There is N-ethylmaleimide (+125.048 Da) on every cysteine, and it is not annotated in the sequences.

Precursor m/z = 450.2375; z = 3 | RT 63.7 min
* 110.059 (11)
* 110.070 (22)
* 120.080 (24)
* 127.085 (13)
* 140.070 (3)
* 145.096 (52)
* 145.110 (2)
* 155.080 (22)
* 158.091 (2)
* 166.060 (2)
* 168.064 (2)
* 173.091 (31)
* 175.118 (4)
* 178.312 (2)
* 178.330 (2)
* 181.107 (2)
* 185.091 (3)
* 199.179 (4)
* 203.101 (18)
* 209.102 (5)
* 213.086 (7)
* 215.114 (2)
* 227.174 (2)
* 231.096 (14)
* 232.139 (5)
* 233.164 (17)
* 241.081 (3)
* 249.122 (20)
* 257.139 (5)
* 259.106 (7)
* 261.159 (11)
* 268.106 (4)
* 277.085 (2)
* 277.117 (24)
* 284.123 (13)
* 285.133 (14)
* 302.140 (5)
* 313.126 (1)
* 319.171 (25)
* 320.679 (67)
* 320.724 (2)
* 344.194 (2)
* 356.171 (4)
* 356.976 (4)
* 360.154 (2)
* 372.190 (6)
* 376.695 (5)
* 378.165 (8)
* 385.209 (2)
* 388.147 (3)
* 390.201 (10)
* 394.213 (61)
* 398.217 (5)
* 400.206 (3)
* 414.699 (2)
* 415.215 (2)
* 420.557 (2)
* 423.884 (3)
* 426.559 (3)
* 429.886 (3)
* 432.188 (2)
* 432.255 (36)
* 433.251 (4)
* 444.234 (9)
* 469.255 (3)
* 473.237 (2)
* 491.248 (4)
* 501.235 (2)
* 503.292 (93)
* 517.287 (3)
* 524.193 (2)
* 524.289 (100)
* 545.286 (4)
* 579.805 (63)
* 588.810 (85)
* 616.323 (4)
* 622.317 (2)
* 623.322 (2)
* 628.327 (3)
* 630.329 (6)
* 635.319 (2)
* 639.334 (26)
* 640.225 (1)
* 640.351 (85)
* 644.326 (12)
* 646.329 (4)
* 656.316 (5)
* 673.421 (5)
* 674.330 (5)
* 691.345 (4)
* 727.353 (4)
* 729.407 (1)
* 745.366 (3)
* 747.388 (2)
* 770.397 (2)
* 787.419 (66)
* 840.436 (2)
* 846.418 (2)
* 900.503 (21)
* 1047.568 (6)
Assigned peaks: {"y1": 175.118, "y2": 232.139, "y3": 319.171, "y4": 432.255, "y5": 503.292, "y6": 640.351, "y6^2": 320.679, "y7": 787.419, "y7^2": 394.213, "y8": 900.503, "y9": 1047.568, "y9^2": 524.289, "y10^2": 588.810, "y11^2": 639.334, "y11^3": 426.559, "b2": 173.091, "b7": 846.418, "y1-17": 158.091, "y2-17": 215.114, "y6-17": 623.322, "y7-17": 770.397, "y7-18^2": 385.209, "y10-18^2": 579.805, "y11-18^2": 630.329, "b2-18": 155.080, "b3-18": 284.123, "b6-18": 691.345, "a2": 145.096, "precursor-18^3": 444.234, "internal HA-28": 181.107, "internal TE-28": 203.101, "internal HA": 209.102, "internal TE-18": 213.086, "internal TE": 231.096, "internal FL-28": 233.164, "internal EF-28": 249.122, "internal FH-28": 257.139, "internal EF-18": 259.106, "internal FL": 261.159, "internal EF": 277.117, "internal FH": 285.133, "internal FHA": 356.171, "internal TEF-18": 360.154, "internal EFL-18": 372.190, "internal TEF": 378.165, "internal EFL": 390.201, "internal LFH": 398.217, "internal LFHA": 469.255, "internal TEFL": 491.248, "internal FLFH": 545.286, "immonium H": 110.070, "immonium F": 120.080}
Possible identities:
1. ATEFLFHAISGR (confidence 99%)
Modifications: none
Mass error: -2.1 ppm
Matched intensity: 88%
Cleavages seen: 11 of 11
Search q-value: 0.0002
Observed mass: 1347.691 Da

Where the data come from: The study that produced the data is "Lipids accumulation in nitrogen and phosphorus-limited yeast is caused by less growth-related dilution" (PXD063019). Species listed for the study: Yarrowia lipolytica and Rhodotorula toruloides. Experimental condition: strain: IFO0880; material: cells; method: label-free data-dependent acquisition, Orbitrap Fusion Lumos. Enzyme used for proteolysis: trypsin. The spectra were recorded with HCD fragmentation.